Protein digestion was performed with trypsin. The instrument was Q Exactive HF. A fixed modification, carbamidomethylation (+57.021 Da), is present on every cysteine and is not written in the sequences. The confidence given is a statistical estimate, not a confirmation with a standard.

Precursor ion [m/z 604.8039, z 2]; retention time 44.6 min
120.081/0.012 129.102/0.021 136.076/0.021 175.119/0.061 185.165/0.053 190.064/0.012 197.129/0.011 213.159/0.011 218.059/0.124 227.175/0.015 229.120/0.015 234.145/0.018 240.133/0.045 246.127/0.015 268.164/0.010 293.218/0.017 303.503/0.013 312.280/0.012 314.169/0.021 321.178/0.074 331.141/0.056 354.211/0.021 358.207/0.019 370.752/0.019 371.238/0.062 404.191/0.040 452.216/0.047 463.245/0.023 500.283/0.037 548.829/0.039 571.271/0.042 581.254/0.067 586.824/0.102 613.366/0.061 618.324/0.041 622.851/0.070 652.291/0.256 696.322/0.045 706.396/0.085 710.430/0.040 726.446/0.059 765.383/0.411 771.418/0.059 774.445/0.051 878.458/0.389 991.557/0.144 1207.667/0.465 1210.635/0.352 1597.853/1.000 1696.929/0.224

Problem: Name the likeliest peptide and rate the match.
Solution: GCLLLAEMSSK - secure

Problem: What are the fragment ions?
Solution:
- y1-H2O, 129.102
- a2, 190.064
- b2, 218.059
- y2, 234.145
- int(LAE), 314.169
- y3, 321.178
- b3, 331.141
- y4, 452.216
- y5, 581.254
- y6, 652.291
- y7, 765.383
- y8, 878.458
- y9, 991.557

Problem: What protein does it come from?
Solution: Uridine 5'-monophosphate synthase (CHLRE_01g048950v5, A0A2K3E7W9), residues 395 to 405.